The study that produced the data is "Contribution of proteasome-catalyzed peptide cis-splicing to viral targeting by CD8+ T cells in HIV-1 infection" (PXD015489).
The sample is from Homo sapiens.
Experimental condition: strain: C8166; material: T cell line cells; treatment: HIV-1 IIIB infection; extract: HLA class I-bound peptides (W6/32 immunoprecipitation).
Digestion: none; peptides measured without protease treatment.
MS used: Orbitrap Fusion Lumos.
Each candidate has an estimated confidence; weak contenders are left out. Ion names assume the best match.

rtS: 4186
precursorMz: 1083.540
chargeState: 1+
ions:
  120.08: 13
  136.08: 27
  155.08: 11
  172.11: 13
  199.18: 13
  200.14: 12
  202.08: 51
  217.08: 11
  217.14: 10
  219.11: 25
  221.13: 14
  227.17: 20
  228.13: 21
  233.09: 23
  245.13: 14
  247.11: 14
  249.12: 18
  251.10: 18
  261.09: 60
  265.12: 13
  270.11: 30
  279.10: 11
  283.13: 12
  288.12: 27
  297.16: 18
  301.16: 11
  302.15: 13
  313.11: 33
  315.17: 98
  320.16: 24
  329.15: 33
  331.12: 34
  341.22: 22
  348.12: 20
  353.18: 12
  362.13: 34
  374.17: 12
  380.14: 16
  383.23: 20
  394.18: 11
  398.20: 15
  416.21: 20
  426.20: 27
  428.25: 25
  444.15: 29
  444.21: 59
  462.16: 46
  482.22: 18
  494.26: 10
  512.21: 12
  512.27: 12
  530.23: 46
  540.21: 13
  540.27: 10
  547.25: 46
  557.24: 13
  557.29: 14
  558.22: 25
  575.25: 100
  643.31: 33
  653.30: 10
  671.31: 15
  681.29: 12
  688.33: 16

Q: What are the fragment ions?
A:
| m/z | ion |
|---|---|
| 283.13 | y2+ +TY |
| 261.09 | b2+ +ME |
| 348.12 | b3+ +S |
| 462.16 | b4+ +N |
| 575.25 | b5+ +L |
| 688.33 | b6+ +I |
| 265.12 | y2-H2O+ |
| 444.15 | b4-H2O+ |
| 557.24 | b5-H2O+ |
| 558.22 | b5-NH3+ |
| 671.31 | b6-NH3+ |
| 233.09 | a2+ |
| 547.25 | a5+ |
| 297.16 | SNL-H2O internal |
| 313.11 | ESN-H2O internal |
| 315.17 | SNL internal |
| 331.12 | ESN internal |
| 341.22 | NLI internal |
| 428.25 | SNLI internal |
| 444.21 | ESNL internal |
| 136.08 | immonium Y |

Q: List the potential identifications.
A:
  MESNLIITY: almost certain, 99%